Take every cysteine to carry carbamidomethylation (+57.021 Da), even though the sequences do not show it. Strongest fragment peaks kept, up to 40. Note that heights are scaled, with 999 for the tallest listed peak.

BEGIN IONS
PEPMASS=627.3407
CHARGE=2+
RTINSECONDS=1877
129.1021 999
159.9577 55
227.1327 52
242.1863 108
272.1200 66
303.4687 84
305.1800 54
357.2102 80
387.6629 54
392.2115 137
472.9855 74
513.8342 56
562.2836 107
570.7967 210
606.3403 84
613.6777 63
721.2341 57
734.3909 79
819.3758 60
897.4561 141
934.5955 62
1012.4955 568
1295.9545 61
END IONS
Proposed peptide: LKDYQTISGTK
Reliability: almost certain
Other candidates: none
Theoretical neutral mass: 1252.6663 Da
Precursor error: +0.4 ppm
Intensity explained: 78%
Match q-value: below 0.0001
Source protein: serine-type D-Ala-D-Ala carboxypeptidase (BATR1942_09475, A0ABM5LY36)
Location: 182-192
Taxon: Bacillus atrophaeus
Measured neutral mass: 1252.667 Da
Residues whose order the peaks leave open: T6-I7, G9-K11
Peaks accounted for:
129.1021 y1-H2O
242.1863 b2
305.1800 y3
357.2102 b3
392.2115 y4
562.2836 y10-NH3++
570.7967 y10++
606.3403 y6
734.3909 y7
897.4561 y8
1012.4955 y9

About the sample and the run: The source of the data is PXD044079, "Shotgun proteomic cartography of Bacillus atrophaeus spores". Biological source: Bacillus atrophaeus ATCC 9372. Shotgun proteomics was used to catalogue the proteome of Bacillus atrophaeus spores, a biological indicator used to test decontamination procedures. Four spore protein samples were analysed. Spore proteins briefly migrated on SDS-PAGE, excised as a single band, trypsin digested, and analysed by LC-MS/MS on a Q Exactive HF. Sample conditions: strain: ATCC 9372; material: spores; extract: SDS-PAGE single band, trypsin digest. Digestion was done with trypsin. Data were collected on Q Exactive HF.